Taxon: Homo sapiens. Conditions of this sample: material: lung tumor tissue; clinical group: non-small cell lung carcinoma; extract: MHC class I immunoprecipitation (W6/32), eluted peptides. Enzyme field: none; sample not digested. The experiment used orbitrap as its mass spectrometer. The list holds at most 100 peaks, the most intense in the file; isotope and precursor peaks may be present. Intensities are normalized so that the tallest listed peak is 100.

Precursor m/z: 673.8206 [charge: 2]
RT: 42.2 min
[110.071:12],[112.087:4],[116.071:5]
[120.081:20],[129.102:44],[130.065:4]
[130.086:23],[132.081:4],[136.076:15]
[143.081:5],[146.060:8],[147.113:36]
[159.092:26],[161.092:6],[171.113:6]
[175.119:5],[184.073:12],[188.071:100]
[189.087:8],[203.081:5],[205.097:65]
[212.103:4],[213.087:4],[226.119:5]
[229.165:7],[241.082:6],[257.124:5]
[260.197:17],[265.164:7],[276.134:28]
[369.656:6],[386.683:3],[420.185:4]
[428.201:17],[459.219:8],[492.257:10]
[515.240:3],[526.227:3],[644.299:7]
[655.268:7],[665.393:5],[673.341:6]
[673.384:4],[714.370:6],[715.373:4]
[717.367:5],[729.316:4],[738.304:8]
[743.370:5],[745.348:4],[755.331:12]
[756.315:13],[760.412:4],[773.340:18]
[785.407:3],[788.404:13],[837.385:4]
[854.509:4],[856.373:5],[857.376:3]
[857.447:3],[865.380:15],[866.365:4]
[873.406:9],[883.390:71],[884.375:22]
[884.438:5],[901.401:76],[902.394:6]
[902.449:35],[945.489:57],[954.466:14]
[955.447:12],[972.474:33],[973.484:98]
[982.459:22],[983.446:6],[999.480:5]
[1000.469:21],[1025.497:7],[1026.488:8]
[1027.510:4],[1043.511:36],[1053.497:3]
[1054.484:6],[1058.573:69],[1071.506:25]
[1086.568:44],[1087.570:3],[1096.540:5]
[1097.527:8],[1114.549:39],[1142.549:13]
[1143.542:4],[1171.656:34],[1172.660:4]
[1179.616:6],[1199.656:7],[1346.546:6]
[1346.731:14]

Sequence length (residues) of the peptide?
11 residues in total.

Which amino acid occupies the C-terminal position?
Residue: tryptophan (W).

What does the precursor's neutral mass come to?
1345.627 Da, from (m/z − 1.00728) × 2.

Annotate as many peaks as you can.
205.097 (y1 +W), 276.134 (y2 +A), 773.340 (b6), 901.401 (b7 +Q), 1000.469 (b8 +V), 1071.506 (b9 +A), 1142.549 (b10 +A), 241.082 (b2-NH3), 526.227 (b4-NH3), 655.268 (b5-NH3), 755.331 (b6-H2O), 756.315 (b6-NH3), 883.390 (b7-H2O), 884.375 (b7-NH3), 982.459 (b8-H2O), 983.446 (b8-NH3), 1053.497 (b9-H2O), 1054.484 (b9-NH3), 745.348 (a6), 873.406 (a7), 972.474 (a8), 1043.511 (a9), 1114.549 (a10), 112.087 (Imm-R-NH3), 159.092 (Imm-W)

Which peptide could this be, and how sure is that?
QEERETQVAAW [confident, 99%]

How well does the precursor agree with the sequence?
Calculated m/z 673.8204 implies an error of +0.3 ppm.

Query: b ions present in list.
b6, b7, b8, b9 and b10.

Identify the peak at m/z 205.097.
m/z 205.097 is due to y1, that is, the last residue (W), charge 1+.